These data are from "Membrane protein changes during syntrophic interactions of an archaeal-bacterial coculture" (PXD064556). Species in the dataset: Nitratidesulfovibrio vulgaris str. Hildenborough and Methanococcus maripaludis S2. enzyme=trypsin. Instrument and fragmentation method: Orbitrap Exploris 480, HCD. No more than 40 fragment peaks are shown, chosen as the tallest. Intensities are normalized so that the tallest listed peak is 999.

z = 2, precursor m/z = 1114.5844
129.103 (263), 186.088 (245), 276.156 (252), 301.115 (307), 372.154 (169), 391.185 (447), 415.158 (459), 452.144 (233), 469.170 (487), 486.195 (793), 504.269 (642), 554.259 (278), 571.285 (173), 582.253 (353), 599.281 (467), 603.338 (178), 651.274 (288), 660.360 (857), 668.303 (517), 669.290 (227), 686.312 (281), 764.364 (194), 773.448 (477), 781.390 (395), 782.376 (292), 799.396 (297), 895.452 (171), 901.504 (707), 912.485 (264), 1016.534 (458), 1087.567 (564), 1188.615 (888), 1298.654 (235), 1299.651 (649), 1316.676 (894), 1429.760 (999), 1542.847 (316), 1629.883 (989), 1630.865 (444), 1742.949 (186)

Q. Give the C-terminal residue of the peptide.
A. Lysine, symbol K.

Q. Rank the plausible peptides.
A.
- NANDAISLIQTADGALGVIDEK, confident

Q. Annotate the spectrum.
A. y2 +EK at 276.16; y3 +D at 391.19; y4 +I at 504.27; y5 +V at 603.34; y6 +G at 660.36; y7 +L at 773.45; y9 +GA at 901.50; y10 +D at 1016.53; y11 +A at 1087.57; y12 +T at 1188.62; y13 +Q at 1316.68; y14 +I at 1429.76; y15 +L at 1542.85; y16 +S at 1629.88; y17 +I at 1742.95; b2 +NA at 186.09; b4 +ND at 415.16; b5 +A at 486.20; b6 +I at 599.28; b7 +S at 686.31; b8 +L at 799.40; b9 +I at 912.49; y1-H2O at 129.10; y13-H2O at 1298.65; y13-NH3 at 1299.65; b5-NH3 at 469.17; b6-NH3 at 582.25; b7-H2O at 668.30; b7-NH3 at 669.29; b8-H2O at 781.39; b8-NH3 at 782.38; b9-NH3 at 895.45; a6 at 571.29; AND internal at 301.12; ANDA internal at 372.15

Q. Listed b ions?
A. b2, b4, b5, b6, b7, b8 and b9.

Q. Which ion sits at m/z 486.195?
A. The ion b5 accounts for m/z 486.195: the first 5 residues (NANDA), charge 1+.

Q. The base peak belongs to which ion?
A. Ion: y14. m/z: 1429.760. Corresponds to the last 14 residues (IQTADGALGVIDEK), charge 1+.